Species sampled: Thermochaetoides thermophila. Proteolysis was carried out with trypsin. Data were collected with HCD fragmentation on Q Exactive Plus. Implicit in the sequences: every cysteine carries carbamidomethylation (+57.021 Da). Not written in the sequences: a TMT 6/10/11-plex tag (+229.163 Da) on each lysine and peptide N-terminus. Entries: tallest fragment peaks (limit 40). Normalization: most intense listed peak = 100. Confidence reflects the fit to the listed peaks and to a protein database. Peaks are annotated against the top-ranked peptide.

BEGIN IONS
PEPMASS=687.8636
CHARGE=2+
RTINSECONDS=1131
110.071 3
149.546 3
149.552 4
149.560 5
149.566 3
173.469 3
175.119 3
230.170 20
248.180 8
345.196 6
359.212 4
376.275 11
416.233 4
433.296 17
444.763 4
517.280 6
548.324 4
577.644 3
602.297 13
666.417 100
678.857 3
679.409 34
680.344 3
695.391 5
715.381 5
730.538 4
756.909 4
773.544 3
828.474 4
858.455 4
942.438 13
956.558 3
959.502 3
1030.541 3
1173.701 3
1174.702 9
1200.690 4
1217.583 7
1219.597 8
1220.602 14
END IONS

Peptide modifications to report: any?
Yes - deamidation on N6.

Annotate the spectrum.
376.275,y1
433.296,y2
548.324,y3
695.391,y4
858.455,y5
959.502,y6
1030.541,y7
345.196,b1
416.233,b2
517.280,b3
680.344,b4
942.438,b6
678.857,p-H2O²⁺
230.170,tag ion

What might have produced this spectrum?
* DATYFN(+0.98)GK: 0.90

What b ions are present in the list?
b1, b2, b3, b4 and b6.